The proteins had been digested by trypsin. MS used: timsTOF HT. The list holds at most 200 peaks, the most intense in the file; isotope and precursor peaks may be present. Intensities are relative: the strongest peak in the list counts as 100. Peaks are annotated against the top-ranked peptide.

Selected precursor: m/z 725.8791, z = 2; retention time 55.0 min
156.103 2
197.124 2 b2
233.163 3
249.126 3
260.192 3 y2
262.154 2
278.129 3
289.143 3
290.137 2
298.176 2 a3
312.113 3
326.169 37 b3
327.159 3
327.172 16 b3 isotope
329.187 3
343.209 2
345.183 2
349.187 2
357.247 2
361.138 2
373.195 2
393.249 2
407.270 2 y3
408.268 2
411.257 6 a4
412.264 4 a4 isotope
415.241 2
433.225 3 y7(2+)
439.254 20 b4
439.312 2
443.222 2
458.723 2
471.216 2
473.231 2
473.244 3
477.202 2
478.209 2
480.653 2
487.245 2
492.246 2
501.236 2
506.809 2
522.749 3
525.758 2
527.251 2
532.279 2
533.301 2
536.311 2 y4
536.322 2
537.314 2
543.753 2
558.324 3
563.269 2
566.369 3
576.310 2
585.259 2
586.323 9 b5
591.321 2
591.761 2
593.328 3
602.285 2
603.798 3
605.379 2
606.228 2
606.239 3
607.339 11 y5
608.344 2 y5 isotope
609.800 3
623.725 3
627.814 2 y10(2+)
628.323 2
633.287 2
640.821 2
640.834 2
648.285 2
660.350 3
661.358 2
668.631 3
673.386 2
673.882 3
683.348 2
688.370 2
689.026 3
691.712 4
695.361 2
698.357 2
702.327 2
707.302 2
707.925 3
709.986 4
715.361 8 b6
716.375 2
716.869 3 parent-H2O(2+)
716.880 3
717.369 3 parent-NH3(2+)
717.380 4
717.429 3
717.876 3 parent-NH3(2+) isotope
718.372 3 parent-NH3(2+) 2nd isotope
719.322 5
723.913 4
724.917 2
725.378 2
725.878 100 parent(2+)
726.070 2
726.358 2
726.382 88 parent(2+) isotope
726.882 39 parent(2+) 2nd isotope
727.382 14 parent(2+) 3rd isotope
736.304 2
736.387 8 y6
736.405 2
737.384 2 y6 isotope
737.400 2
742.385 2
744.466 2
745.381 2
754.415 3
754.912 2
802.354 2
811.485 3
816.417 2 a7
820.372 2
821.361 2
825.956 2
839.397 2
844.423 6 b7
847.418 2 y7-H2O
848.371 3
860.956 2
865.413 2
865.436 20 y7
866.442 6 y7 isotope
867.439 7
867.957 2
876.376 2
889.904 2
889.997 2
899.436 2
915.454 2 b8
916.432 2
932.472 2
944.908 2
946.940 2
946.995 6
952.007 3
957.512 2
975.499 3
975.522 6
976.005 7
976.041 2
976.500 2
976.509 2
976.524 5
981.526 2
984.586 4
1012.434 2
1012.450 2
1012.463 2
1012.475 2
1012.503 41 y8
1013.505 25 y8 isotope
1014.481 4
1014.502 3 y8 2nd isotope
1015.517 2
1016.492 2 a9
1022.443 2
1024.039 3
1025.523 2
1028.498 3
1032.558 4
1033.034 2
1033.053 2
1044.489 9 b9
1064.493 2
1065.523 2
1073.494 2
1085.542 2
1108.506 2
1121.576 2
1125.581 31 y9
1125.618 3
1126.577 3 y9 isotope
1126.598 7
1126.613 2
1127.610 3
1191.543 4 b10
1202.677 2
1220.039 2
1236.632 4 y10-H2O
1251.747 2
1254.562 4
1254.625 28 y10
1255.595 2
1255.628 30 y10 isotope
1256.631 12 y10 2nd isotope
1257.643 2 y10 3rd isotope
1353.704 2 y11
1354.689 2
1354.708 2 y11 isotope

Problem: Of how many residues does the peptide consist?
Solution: It contains 12 residues.

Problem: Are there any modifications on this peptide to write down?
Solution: No modifications to list.

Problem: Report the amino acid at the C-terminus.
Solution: That is lysine (K).

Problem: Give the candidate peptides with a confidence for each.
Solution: PVEIFEEAEFIK
Assignment confidence: 99%